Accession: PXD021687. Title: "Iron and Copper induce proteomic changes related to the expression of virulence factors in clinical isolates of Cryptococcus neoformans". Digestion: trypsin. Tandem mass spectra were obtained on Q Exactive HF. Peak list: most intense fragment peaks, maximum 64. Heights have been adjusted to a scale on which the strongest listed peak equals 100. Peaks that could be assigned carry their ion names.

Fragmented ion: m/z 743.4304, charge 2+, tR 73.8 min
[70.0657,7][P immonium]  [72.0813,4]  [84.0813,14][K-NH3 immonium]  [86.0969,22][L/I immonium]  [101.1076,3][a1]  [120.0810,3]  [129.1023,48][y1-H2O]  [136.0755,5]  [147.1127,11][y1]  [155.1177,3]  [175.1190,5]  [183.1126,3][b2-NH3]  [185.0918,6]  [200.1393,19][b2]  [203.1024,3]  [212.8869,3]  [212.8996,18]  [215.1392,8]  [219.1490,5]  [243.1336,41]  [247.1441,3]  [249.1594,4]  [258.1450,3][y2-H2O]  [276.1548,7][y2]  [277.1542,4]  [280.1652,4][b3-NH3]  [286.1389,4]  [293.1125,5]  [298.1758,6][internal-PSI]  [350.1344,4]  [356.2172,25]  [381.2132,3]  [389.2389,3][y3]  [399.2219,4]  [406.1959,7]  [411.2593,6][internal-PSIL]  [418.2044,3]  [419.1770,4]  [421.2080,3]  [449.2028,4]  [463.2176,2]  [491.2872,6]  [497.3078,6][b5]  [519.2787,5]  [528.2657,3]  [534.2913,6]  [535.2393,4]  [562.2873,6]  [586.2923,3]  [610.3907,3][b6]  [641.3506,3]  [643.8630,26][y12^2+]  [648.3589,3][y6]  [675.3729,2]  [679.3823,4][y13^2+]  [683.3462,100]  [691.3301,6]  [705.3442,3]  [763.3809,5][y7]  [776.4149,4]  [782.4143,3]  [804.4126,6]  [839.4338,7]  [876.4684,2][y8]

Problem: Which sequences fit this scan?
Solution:
* KAPSILLDTSALEK, probability 0.99
Probably co-isolated: LELYEGVPPAQDR (2+), giving y1 at 175.1190, b2 at 243.1336, b3 at 356.2172, y3 at 418.2044, b4 at 519.2787, y5 at 586.2923, y6 at 683.3462, b6 at 705.3442, y7 at 782.4143, b7 at 804.4126, y8 at 839.4338